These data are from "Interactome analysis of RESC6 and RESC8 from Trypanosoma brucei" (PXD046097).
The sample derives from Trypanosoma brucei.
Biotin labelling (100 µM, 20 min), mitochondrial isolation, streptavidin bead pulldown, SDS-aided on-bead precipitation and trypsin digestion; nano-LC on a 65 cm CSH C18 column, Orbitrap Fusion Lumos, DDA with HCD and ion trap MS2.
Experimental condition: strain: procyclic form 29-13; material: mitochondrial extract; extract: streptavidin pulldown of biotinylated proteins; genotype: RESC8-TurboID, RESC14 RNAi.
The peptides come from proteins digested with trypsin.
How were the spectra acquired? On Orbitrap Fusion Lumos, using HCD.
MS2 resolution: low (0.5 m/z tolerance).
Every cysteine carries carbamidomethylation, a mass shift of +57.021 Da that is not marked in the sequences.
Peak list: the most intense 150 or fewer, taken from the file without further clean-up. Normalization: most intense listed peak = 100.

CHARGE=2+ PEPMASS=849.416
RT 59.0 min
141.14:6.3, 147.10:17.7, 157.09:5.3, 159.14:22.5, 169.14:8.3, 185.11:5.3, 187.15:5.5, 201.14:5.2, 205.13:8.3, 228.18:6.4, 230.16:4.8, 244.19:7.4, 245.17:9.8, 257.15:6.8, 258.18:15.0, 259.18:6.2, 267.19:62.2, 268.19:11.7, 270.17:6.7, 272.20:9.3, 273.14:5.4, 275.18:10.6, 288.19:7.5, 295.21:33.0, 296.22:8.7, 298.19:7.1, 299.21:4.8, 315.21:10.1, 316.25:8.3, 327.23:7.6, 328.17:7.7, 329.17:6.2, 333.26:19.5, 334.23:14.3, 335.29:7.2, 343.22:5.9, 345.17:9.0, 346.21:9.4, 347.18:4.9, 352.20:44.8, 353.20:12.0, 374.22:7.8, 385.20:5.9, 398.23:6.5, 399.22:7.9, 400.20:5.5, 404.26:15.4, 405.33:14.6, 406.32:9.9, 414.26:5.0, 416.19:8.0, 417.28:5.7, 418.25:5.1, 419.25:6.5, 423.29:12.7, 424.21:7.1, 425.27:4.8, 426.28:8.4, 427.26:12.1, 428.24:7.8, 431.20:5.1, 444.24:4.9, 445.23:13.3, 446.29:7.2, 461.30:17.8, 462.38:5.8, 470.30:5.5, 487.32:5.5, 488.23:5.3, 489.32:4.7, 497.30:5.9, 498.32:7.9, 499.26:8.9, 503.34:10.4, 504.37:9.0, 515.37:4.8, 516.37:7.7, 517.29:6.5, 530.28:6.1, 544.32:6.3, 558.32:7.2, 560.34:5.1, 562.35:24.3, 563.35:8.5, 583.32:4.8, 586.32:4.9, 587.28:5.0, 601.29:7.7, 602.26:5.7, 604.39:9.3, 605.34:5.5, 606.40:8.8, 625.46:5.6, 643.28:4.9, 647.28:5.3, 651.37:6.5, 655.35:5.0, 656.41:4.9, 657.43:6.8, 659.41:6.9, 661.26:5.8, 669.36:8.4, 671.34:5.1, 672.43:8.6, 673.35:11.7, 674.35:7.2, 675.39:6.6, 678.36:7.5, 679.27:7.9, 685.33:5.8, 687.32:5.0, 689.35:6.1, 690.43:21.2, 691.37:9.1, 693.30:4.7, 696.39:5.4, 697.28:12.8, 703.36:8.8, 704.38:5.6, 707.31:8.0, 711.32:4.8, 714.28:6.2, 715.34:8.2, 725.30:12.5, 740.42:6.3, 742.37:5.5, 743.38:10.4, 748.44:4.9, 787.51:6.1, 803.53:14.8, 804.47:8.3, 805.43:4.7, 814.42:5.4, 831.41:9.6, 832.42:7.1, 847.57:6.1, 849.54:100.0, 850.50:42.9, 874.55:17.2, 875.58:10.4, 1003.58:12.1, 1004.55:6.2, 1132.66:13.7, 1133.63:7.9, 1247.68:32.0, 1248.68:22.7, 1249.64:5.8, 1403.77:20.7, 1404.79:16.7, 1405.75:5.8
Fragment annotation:
147.10,y1+
275.18,y2+
461.30,y3+
562.35,y4+
690.43,y5+
803.53,y6+
874.55,y7+
1003.58,y8+
1132.66,y9+
1247.68,y10+
1403.77,y12+
295.21,b2+
352.20,b3+
258.18,y2-NH3+
444.24,y3-NH3+
544.32,y4-H2O+
672.43,y5-H2O+
673.35,y5-NH3+
267.19,a2+
423.29,a4+
159.14,imm(W)
353.20,b3+ iso1
462.38,y3+ iso1
563.35,y4+ iso1
691.37,y5+ iso1
804.47,y6+ iso1
875.58,y7+ iso1
1004.55,y8+ iso1
1133.63,y9+ iso1
1248.68,y10+ iso1
1404.79,y12+ iso1
Best hit: FFGVDEEAIQTWQK (confidence 99%)
Modified residues: none | Elemental formula: C79H112N18O24 | Cleavages seen: 12 of 13 | Protein: 4-hydroxybenzoate polyprenyltransferase, mitochondrial (Tb11.01.1130, Q383Z3) | Position in protein: 460-473